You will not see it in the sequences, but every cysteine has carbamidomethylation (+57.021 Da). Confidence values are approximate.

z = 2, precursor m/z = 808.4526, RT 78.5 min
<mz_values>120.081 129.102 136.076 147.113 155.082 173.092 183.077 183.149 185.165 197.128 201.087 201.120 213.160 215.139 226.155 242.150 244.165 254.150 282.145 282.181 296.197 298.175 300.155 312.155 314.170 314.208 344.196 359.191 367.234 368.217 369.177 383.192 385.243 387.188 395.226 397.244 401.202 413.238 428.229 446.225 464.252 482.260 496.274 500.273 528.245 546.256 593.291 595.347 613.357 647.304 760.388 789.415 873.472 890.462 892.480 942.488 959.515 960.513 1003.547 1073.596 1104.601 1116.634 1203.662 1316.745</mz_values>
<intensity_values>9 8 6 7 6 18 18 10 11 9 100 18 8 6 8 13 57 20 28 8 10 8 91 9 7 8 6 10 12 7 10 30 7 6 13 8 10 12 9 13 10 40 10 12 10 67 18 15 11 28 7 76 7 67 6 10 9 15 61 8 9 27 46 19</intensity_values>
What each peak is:
- F immonium, 120.081
- y1-H2O+, 129.102
- y1+, 147.113
- a2+, 173.092
- b2-H2O+, 183.077
- internal-VL-CO, 185.165
- internal-PV, 197.128
- b2+, 201.087
- internal-VL, 213.160
- internal-LT, 215.139
- y2-H2O+, 226.155
- y2+, 244.165
- b3-H2O+, 282.145
- internal-LSL-H2O, 296.197
- internal-TPV, 298.175
- b3+, 300.155
- internal-LSL, 314.208
- internal-PVF, 344.196
- y3+, 359.191
- a4+, 385.243
- b4-H2O+, 395.226
- b4+, 413.238
- y4+, 446.225
- b5-H2O+, 482.260
- b5+, 500.273
- internal-PVFSD, 546.256
- y5+, 593.291
- b6-H2O+, 595.347
- b6+, 613.357
- y7+, 789.415
- y8+, 890.462
- y9+, 1003.547
- y10+, 1116.634
- y11+, 1203.662
- y12+, 1316.745
Putative peptide: EAVLSLLTPVFSDPK
Probability correct: 0.99
Modifications: none | Intensity explained: 74% | Cleavages seen: 12 of 14 | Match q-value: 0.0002 | Protein match: 26S proteasome non-ATPase regulatory subunit 2 (PSYICH_LOCUS4281, A0A9P0CR93) | Taxon: Psylliodes chrysocephalus | Precursor neutral mass: 1614.891 Da | Order taken from the database: E1-A2, P9-V10

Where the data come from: Species: Psylliodes chrysocephalus. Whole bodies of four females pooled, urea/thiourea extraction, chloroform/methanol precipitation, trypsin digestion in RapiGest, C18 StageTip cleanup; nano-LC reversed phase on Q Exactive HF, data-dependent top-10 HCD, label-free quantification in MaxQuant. Conditions of this sample: material: whole body, adult females (pool of 4). The enzyme used for digestion was trypsin. Precursors were fragmented using HCD.